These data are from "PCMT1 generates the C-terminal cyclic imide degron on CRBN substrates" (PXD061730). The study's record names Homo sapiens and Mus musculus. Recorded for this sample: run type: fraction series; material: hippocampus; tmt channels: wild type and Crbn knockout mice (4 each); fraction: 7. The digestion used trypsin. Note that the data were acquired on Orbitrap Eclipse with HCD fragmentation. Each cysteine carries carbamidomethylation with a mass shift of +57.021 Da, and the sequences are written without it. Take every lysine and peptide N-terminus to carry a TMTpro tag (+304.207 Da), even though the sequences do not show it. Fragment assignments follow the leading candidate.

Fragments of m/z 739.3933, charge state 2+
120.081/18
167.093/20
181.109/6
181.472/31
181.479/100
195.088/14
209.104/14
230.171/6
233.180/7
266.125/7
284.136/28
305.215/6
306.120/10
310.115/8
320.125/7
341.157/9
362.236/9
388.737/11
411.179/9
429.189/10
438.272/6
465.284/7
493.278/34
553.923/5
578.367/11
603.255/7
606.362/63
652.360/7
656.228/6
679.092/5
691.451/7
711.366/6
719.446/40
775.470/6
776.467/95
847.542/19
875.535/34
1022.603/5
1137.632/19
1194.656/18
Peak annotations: 120.081 -> imm F | 167.093 -> internal-GH-CO | 181.109 -> internal-HA-CO | 195.088 -> internal-GH | 209.104 -> internal-HA | 266.125 -> y3-H2O | 284.136 -> y3 | 305.215 -> intact tag | 310.115 -> internal-DGH | 320.125 -> internal-FDG | 341.157 -> y4 | 362.236 -> b1 | 465.284 -> a2 | 493.278 -> b2 | 578.367 -> a3 | 603.255 -> y6 | 606.362 -> b3 | 691.451 -> a4 | 719.446 -> b4 | 776.467 -> b5 | 847.542 -> a6 | 875.535 -> b6 | 1022.603 -> b7 | 1137.632 -> b8 | 1194.656 -> b9
Call: GMLLGVFDGHAG
Probability correct: 0.99
Not ruled out: none in contention
Mods: only the fixed ones | Formula: C60[13C]7H105N15[15N]2O18S | Calculated monoisotopic mass: 1476.7720 Da | Precursor error: +0.0 ppm | Explained intensity: 69% | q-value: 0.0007 | Order not shown by the fragments: H10-G12